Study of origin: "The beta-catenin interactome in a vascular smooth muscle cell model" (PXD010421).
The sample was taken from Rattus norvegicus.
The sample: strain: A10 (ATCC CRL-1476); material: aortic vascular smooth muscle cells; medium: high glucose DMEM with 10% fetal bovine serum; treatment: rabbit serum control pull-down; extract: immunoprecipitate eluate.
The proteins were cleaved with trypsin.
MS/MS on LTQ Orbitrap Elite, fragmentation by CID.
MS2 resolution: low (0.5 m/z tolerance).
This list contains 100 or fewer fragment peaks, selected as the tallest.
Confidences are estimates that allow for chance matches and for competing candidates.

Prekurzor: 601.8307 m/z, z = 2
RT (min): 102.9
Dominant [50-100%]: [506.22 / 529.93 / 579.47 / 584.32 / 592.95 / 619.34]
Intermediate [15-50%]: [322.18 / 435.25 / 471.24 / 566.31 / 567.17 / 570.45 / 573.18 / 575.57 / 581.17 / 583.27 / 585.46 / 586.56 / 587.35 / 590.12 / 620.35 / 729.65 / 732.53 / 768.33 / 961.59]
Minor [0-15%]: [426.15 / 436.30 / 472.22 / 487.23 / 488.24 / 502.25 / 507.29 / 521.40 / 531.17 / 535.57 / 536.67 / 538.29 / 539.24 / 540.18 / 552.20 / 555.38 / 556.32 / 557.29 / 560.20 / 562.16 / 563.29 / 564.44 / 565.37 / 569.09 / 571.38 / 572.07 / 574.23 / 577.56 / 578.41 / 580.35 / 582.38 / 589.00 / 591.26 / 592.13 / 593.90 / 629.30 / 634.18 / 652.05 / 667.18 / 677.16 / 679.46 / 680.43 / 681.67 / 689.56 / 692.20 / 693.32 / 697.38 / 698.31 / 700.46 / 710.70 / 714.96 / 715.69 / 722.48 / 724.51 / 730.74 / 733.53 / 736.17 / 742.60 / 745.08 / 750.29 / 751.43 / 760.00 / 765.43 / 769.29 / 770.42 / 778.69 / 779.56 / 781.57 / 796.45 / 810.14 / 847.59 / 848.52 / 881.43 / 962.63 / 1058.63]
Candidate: (cam)-SPNDLLALFR
Estimated confidence: 85%
Alternative assignments: other - 15%
PTMs: carbamidomethylation on the N-terminus
Precursor error: +1.1 ppm
Share of listed intensity explained: 49%
Cleavages seen: 8 of 9
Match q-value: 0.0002
Protein match: Peroxidasin (Pxdn, A0A0G2JWB6)
Residues: 650-659
Taxon: Rattus norvegicus
Order not shown by the fragments: F9-R10
Fragment matches: b5 (584.32); precursor-H2O++ (592.95); y9++ (529.93); y5 (619.34); y4 (506.22); y8 (961.59); y3 (435.25); y2 (322.18); y6 (732.53); b5 isotope (585.46); b7 (768.33); b5-NH3 (567.17); b4 (471.24); b5-H2O (566.31); y5 isotope (620.35); b6 (697.38); y4 isotope (507.29); y7 (847.59); b7-NH3 (751.43); b8 (881.43); y8 isotope (962.63); y3 isotope (436.30); b7-H2O (750.29); y6 isotope (733.53); b4 isotope (472.22); b6 isotope (698.31); b6-H2O (679.46); y9 (1058.63); b7 isotope (769.29); y7 isotope (848.52)